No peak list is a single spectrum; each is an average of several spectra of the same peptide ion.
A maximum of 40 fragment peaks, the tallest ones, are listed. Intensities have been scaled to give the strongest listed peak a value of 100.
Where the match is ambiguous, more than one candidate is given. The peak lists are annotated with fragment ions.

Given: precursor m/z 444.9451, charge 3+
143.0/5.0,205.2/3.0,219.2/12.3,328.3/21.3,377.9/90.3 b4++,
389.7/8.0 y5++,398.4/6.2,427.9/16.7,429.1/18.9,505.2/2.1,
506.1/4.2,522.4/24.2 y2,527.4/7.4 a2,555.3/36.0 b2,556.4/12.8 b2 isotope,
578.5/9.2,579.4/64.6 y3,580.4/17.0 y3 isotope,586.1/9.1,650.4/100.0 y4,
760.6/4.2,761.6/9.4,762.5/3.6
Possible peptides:
1. (itraq8)-HLQAGAK(itraq8) [98%]
Formula: C45[13C]14H101N17[15N]2O15; Theoretical neutral mass: 1331.8135 Da; Cleavages seen: 4 of 6; Protein: Glyceraldehyde-3-phosphate dehydrogenase GAPA2, chloroplastic (GAPA2, Q9LPW0); Taxon: Arabidopsis thaliana; Residues the ladder does not order: H1-L2, A6-K7

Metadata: Sample: Arabidopsis thaliana. Fragmentation = CID. Fragment tolerance: 0.5 m/z.